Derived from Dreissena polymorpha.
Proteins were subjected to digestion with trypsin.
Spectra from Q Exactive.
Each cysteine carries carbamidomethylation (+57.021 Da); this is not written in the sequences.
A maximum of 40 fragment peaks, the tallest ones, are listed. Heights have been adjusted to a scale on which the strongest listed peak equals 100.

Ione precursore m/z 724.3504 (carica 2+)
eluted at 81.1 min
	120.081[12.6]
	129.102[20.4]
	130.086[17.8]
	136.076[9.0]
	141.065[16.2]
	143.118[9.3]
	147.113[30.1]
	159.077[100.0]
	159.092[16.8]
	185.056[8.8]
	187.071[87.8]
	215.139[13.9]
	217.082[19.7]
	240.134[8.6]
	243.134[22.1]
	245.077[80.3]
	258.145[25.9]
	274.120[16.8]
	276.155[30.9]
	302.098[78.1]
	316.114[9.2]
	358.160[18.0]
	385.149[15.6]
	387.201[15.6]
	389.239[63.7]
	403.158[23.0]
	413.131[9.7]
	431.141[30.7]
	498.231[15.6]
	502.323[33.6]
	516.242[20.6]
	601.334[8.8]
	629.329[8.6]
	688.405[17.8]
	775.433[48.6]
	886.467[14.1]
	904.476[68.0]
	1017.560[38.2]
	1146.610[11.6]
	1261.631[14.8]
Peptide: DADELESWILEK
How sure: 0.99
Mods: none | Chemical formula: C64H98N14O24 | Calculated mass: 1446.6878 Da | Precursor error: -1.1 ppm | Share of listed intensity explained: 91% | Cleavages seen: 10 of 11 | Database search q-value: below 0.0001 | Protein match: Spectrin alpha chain (DPMN_193545, A0A9D4BBQ2) | Location: 55-66
Explained peaks: y1 147.113; y2 276.155; y3 389.239; y4 502.323; y5 688.405; y6 775.433; y7 904.476; y8 1017.560; y9 1146.610; y10 1261.631; b2 187.071; b3 302.098; b4 431.141; y1-H2O 129.102; y1-NH3 130.086; y2-H2O 258.145; y7-H2O 886.467; b4-H2O 413.131; a2 159.077; EL-CO internal 215.139; ES internal 217.082; EL internal 243.134; DE internal 245.077; SW internal 274.120; ADE internal 316.114; DEL internal 358.160; ESW-H2O internal 385.149; SWI internal 387.201; ESW internal 403.158; LESW internal 516.242; imm. W 159.092